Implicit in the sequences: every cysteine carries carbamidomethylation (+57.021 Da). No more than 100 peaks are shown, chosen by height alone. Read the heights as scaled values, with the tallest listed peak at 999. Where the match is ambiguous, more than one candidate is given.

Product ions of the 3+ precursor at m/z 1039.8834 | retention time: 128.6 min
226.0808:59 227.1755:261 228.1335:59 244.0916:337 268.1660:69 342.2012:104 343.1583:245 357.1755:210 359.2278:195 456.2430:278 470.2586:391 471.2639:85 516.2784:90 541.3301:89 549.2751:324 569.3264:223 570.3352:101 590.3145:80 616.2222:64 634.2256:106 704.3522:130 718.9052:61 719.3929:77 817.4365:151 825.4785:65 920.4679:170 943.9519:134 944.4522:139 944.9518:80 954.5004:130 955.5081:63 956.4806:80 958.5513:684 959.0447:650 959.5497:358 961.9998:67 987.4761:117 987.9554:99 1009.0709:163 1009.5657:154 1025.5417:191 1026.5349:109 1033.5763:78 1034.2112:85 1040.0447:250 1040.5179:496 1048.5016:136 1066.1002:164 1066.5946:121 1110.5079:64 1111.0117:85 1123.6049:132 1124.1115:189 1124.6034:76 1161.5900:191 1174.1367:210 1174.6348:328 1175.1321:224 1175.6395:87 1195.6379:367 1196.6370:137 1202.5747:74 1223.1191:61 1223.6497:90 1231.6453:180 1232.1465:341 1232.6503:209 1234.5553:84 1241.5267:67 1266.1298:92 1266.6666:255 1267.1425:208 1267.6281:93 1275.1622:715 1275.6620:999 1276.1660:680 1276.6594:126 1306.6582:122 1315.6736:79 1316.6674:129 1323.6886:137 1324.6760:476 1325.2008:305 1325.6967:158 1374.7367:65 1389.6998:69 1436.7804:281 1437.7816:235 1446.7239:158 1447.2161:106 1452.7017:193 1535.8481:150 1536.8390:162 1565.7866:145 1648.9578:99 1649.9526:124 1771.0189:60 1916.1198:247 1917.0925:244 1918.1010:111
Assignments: 590.3145 [y(6)]; 704.3522 [y(7)]; 817.4365 [y(8)]; 954.5004 [y(9)]; 1025.5417 [y(10)]; 1195.6379 [y(12)]; 1323.6886 [y(13)]; 1436.7804 [y(14)]; 718.9052 [y(14)++]; 1535.8481 [y(15)]; 1648.9578 [y(16)]; 1916.1198 [y(19)]; 958.5513 [y(19)++]; 1009.0709 [y(20)++]; 1066.1002 [y(21)++]; 1123.6049 [y(22)++]; 1174.1367 [y(23)++]; 1231.6453 [y(24)++]; 1275.1622 [y(25)++]; 1324.6760 [y(26)++]; 227.1755 [b(2)]; 342.2012 [b(3)]; 470.2586 [b(4)]; 569.3264 [b(5)]; 987.4761 [b(9)]; 1202.5747 [b(11)]; 1306.6582 [y(13)-NH3]; 1223.1191 [y(24)-NH3++]; 1266.6666 [y(25)-NH3++]; 1315.6736 [y(26)-H2O++]; 1452.7017 [b(14)-NH3]; 1565.7866 [b(15)-NH3]; 541.3301 [a(5)]; 1034.2112 [precursor-NH3+++]; 228.1335 [int QV]; 244.0916 [int DQ]; 268.1660 [int PGL]; 343.1583 [int DQV]; 357.1755 [int LDQ]; 456.2430 [int LDQV]; 471.2639 [b(4) iso1]; 570.3352 [b(5) iso1]; 955.5081 [y(9) iso1]; 959.0447 [y(19)++ iso1]; 959.5497 [y(19)++ iso2]; 1009.5657 [y(20)++ iso1]; 1066.5946 [y(21)++ iso1]; 1124.1115 [y(22)++ iso1]; 1124.6034 [y(22)++ iso2]; 1174.6348 [y(23)++ iso1]; 1175.1321 [y(23)++ iso2]; 1175.6395 [y(23)++ iso3]; 1196.6370 [y(12) iso1]; 1232.1465 [y(24)++ iso1]; 1232.6503 [y(24)++ iso2]; 1275.6620 [y(25)++ iso1]; 1276.1660 [y(25)++ iso2]; 1276.6594 [y(25)++ iso3]; 1437.7816 [y(14) iso1]; 1536.8390 [y(15) iso1]; 1649.9526 [y(16) iso1]
Top hit: ILDQVSDTDNTPGLLVLQGLAHLNTGAVDK
Confidence: 99%
Modifications: none
Chemical formula: C135H225N37O47
Error: -2.2 ppm
Matched intensity: 72%
Bond coverage: 20 of 29
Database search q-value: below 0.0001
Observed mass: 3116.628 Da
Residues the ladder does not order: P12-L14, G19-L20, T25-K30

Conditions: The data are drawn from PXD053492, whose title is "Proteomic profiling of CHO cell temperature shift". The biological material was derived from Cricetulus griseus. Recorded for this sample: strain: CHO-K1 (monoclonal antibody producing); material: cells; medium: SFM-II; treatment: temperature shift to 31 °C. Enzymatic digestion was performed using trypsin. Mass spectrometer: Orbitrap Eclipse. Fragmentation method: HCD.